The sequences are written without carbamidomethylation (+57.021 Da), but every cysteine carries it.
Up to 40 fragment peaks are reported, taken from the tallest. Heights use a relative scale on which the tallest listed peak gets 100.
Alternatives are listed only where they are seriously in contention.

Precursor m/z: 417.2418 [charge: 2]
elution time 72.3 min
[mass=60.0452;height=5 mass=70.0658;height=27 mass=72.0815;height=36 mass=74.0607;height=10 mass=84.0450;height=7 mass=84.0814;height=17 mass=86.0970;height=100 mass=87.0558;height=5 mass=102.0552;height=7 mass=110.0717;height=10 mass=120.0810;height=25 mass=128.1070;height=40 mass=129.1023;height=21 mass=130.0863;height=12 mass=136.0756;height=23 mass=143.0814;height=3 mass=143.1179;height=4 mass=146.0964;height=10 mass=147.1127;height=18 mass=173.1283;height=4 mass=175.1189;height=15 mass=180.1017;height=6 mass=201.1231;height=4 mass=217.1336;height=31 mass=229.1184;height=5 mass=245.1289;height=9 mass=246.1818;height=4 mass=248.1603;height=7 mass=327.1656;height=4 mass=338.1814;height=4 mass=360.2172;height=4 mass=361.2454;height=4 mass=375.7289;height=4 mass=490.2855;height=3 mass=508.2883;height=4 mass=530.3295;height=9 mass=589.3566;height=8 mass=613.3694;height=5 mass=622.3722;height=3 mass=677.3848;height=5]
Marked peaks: 70.0658 a1 | 72.0815 V immonium | 74.0607 T immonium | 84.0450 E-H2O immonium | 84.0814 K-NH3 immonium | 86.0970 L/I immonium | 102.0552 E immonium | 120.0810 F immonium | 129.1023 y1-H2O | 130.0863 y1-NH3 | 147.1127 y1 | 201.1231 VE-CO internal | 217.1336 a2 | 229.1184 VE internal | 245.1289 b2 | 248.1603 y2 | 361.2454 y3 | 490.2855 y4 | 589.3566 y5
Candidates, best first:
1. (+26)-AFVELTK, favoured, 70%
2. none of these, outside chance, 30%

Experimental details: The sample comes from Homo sapiens. The peptides come from proteins digested with trypsin. Acquisition details: instrument Q Exactive Plus, fragmentation HCD.